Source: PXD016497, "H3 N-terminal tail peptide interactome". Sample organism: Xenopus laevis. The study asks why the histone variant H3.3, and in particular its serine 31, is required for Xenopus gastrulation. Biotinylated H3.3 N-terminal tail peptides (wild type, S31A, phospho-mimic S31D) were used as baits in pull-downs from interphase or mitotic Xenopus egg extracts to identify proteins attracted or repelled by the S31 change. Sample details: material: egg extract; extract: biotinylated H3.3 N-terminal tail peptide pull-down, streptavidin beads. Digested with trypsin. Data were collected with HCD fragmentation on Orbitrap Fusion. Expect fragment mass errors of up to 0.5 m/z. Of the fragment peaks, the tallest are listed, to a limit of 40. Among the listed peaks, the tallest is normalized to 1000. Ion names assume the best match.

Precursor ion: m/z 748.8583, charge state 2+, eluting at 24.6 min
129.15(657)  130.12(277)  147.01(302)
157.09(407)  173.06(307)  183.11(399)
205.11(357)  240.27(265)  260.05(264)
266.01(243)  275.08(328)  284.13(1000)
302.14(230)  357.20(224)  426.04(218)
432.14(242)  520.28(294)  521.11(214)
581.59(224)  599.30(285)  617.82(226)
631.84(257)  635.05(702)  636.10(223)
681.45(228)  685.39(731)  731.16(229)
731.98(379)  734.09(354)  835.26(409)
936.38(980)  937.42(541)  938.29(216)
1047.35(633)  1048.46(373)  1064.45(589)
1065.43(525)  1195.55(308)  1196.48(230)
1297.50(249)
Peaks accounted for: 147.01 y1, 173.06 a2, 183.11 b2-18, 275.08 y2, 284.13 b3-18, 302.14 b3, 520.28 y4, 635.05 y5, 636.10 y5 M+1, 734.09 y6, 835.26 y7, 936.38 y8, 937.42 y8 M+1, 1064.45 y9, 1195.55 y10, 1196.48 y10 M+1
Best hit: VTTMQTTVDNMQK (confident, 99%)
PTMs: none | Molecular formula: C60H105N17O23S2 | Calculated mass: 1495.7011 Da | Precursor error: +0.7 ppm | Bond coverage: 9 of 12 | Measured neutral mass: 1495.702 Da